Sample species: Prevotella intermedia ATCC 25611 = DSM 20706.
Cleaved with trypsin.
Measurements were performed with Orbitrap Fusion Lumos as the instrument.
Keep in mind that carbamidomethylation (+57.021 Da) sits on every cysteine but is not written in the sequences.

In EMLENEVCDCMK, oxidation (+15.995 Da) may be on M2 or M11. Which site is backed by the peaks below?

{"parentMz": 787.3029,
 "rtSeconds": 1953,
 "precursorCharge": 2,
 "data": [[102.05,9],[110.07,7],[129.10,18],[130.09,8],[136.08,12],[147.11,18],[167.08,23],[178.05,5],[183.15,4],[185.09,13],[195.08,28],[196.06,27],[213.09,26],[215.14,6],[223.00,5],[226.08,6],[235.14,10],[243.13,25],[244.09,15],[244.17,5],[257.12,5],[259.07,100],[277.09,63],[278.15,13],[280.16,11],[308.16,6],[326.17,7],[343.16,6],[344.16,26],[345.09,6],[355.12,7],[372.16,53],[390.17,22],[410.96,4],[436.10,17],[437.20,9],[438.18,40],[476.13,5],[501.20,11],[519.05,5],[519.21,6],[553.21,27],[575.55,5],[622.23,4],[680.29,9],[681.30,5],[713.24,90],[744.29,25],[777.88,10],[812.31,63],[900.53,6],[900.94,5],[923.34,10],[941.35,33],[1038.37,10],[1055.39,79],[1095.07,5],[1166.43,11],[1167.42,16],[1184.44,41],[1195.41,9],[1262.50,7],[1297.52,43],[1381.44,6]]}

EM[+15.9949]LENEVCDCMK, modified at M2. Compatible with y5 at 713.24, y6 at 812.31 and y8 at 1055.39: M2. Not compatible: M11.

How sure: 0.99
Interpreted peaks: 147.11: y1, 278.15: y2, 438.18: y3, 553.21: y4, 713.24: y5, 812.31: y6, 941.35: y7, 1055.39: y8, 1184.44: y9, 1297.52: y10, 277.09: b2, 390.17: b3, 519.21: b4, 129.10: y1-H2O, 130.09: y1-NH3, 923.34: y7-H2O, 1038.37: y8-NH3, 1166.43: y9-H2O, 1167.42: y9-NH3, 213.09: b2-CH4SO, 259.07: b2-H2O, 326.17: b3-CH4SO, 372.16: b3-H2O, 501.20: b4-H2O, 744.29: b6-H2O, 102.05: a1, 215.14: int LE-CO, 226.08: int EN-H2O, 243.13: int LE, 244.09: int EN, 343.16: int NEV, 436.10: int CDC